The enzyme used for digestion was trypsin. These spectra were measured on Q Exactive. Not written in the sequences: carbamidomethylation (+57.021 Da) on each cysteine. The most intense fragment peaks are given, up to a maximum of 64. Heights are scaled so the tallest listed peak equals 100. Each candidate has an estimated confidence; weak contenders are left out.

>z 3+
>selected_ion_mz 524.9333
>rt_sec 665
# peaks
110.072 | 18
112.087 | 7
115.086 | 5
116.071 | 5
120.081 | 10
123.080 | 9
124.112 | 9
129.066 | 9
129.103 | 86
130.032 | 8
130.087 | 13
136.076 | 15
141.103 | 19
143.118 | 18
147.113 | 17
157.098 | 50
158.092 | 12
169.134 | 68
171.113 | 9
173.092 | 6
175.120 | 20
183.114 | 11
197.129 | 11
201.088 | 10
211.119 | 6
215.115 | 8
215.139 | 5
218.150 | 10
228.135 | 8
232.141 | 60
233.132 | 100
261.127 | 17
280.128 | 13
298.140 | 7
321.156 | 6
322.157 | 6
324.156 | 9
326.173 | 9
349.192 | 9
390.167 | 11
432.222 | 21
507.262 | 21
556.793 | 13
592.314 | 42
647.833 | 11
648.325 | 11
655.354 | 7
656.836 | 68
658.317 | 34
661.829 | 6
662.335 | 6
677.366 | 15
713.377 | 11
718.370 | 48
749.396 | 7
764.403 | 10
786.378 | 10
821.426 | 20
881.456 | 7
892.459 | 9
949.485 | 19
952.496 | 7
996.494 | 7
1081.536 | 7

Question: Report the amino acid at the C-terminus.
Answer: Arginine, written R.

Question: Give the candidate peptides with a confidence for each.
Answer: M[+15.9949]IEAVARQPEAEGR
Confidence in the match: almost certain, 99%

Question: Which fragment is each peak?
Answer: y1 175.120; y2 232.141; y4 432.222; y6 658.317; y7 786.378; y9²⁺ 507.262; y10²⁺ 556.793; y11²⁺ 592.314; y12²⁺ 656.836; y13²⁺ 713.377; b2 261.127; b3 390.167; y1-NH3 158.092; y2-NH3 215.115; y9-NH3 996.494; y12-H2O²⁺ 647.833; y12-NH3²⁺ 648.325; b2-CH4SO 197.129; b3-CH4SO 326.173; a2 233.132; int AV-CO 143.118; int AV 171.113; int EA-CO 173.092; int EA 201.088; int PEA-H2O 280.128; int PEA 298.140; Imm-R-NH3 112.087
Further peaks fit a co-eluting peptide: VGAGSGGTLMAK, charge 2, m/z 524.78; its peaks: y1 147.113; b2 157.098; y2 218.150; b3 228.135; y3 349.192; y7 677.366; y8 764.403; y9 821.426; y10 892.459; y11 949.485